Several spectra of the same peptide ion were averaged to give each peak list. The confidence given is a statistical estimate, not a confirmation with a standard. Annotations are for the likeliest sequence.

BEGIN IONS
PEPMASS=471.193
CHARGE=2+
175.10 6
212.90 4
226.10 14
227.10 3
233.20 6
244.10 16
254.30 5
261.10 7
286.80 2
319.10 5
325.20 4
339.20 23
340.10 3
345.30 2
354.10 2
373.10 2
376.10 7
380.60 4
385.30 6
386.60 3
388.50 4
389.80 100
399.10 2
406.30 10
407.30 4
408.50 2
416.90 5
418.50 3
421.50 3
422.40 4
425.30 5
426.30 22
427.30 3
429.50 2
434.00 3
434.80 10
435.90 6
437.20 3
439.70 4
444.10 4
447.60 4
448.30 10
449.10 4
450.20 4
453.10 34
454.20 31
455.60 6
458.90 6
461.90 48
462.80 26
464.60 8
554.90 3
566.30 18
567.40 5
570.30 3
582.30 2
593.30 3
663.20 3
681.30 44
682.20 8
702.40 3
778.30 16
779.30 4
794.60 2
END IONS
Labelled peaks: y1 175.10; a2 233.20; y2-H2O or b2-NH3 244.10; b2 261.10; y3 319.10; b3 376.10; y7^2+ 389.80; y4 406.30; parent-H2O^2+ 461.90; y5 566.30; y5 isotope 567.40; y6 681.30; y6 isotope 682.20; y7 778.30; y7 isotope 779.30
Best match: YPDC[Carbamidomethyl]SGSR
Certainty: 99%
Theoretical neutral mass: 940.3709 Da; From protein: Uncharacterized protein C11D3.14c (SPAC11D3.14c, Q10093); Order taken from the database: G6-S7

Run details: Taxonomy: Schizosaccharomyces pombe. For these spectra the fragmentation method was CID. Fragment masses are of low resolution, good to about 0.5 m/z.